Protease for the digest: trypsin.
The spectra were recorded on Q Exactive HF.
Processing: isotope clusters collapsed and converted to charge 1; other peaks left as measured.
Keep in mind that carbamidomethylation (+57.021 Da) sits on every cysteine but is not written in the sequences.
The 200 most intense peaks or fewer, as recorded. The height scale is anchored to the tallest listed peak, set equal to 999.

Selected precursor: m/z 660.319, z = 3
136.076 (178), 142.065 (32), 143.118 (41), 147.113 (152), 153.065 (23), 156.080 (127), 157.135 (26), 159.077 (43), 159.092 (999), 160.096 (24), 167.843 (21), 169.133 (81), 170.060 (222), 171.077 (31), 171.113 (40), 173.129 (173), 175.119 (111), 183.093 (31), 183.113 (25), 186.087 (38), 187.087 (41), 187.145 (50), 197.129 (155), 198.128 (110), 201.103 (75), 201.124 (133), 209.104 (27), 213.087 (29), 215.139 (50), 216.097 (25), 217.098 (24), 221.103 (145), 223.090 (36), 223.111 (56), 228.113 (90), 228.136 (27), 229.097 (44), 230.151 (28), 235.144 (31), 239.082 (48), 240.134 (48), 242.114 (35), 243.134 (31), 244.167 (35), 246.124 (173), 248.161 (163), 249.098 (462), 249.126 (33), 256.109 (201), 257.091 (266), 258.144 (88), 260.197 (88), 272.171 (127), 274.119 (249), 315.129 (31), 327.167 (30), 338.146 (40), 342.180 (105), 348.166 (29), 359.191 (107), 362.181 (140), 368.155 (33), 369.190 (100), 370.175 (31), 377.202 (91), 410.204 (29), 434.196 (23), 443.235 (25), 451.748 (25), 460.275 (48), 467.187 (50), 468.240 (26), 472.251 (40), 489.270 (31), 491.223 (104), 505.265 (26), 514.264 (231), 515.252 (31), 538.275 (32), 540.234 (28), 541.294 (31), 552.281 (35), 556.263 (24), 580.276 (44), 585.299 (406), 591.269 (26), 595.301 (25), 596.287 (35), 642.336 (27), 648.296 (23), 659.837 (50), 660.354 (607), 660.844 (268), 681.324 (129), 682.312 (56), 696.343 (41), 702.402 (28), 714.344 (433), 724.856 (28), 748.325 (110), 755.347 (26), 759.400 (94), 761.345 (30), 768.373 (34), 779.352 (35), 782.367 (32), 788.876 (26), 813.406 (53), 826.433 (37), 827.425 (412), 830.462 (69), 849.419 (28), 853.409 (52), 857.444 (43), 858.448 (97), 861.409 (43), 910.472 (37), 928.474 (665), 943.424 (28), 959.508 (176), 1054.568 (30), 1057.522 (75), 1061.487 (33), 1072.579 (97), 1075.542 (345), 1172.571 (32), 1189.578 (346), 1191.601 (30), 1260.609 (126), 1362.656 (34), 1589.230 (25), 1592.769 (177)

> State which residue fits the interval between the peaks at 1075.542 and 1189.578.
The peaks are 114.036 apart, matching asparagine (N) with residue mass 114.043.

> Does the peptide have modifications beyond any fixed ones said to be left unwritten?
No modifications to list.

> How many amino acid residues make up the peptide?
Number of residues: 18.

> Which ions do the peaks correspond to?
y1+ (147.113), y2+ (248.161), y3+ (377.202), y4+ (514.264), y5+ (585.299), y6+ (714.344), y7+ (827.425), y8+ (928.474), y9+ (1075.542), y9++ (538.275), y10+ (1189.578), y10++ (595.301), y11+ (1260.609), y13++ (724.856), y14++ (768.373), y15+ (1592.769), b2+ (274.119), y2-H2O+ (230.151), y3-H2O+ (359.191), y4-NH3++ (249.126), y8-H2O+ (910.472), y9-H2O+ (1057.522), y10-NH3+ (1172.571), b2-H2O+ (256.109), b3-H2O+ (369.190), a2+ (246.124), int. LG-CO (143.118), int. LG (171.113), int. SL-CO (173.129), int. SL-H2O (183.113), int. AN (186.087), int. TL-CO (187.145), int. TL-H2O (197.129), int. SL (201.124), int. AH (209.104), int. TL (215.139), int. SLG-H2O (240.134), int. LE (243.134), int. SLG (258.144), int. EAH (338.146), int. HET (368.155), int. EAHE (467.187), imm(W) (159.092), imm(W) isotope (160.096)

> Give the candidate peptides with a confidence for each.
WSLGSSTANFTLEAHETK
Confidence: high